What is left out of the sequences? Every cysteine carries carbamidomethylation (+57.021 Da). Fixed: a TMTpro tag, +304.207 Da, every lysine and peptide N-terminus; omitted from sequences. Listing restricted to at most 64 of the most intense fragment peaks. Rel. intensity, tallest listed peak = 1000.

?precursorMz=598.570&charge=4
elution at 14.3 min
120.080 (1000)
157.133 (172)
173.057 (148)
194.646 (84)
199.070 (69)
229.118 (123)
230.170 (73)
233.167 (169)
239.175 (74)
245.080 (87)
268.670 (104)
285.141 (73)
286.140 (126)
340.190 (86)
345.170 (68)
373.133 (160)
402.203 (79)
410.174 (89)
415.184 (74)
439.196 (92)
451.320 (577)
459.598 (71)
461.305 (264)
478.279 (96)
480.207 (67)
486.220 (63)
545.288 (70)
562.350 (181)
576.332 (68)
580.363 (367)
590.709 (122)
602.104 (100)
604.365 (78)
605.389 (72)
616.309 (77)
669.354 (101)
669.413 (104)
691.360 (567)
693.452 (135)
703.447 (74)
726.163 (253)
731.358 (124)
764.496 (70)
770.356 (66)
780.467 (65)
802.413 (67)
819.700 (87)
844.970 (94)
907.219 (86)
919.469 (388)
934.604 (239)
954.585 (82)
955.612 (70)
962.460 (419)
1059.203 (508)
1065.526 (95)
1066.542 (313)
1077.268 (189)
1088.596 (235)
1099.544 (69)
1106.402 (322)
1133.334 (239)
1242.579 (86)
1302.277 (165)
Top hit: GVDDLDFFIGDEAIEK (99%)
Theoretical neutral mass: 2390.2503 Da | Cleavages seen: 8 of 15 | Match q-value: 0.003 | Species: Homo sapiens | Order taken from the database: G1-V2, L5-D6, F8-A13
Marked peaks: 120.080 [imm(F)], 286.140 [int IGD], 410.174 [int DFF], 415.184 [int IGDE], 451.320 [y_1+], 461.305 [b_2+], 562.350 [y_2-H2O+], 576.332 [b_3+], 580.363 [y_2+], 691.360 [b_4+], 693.452 [y_3+], 919.469 [b_6+], 1066.542 [b_7+]

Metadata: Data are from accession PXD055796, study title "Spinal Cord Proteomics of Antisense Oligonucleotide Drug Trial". The sample analysed here came from Homo sapiens. Experimental condition: run type: fraction series; material: spinal cord tissue; extract: high-pH reversed-phase peptide fraction; fraction: 58. The protease used was trypsin. Fragmentation was carried out by HCD, with Orbitrap Astral as the instrument.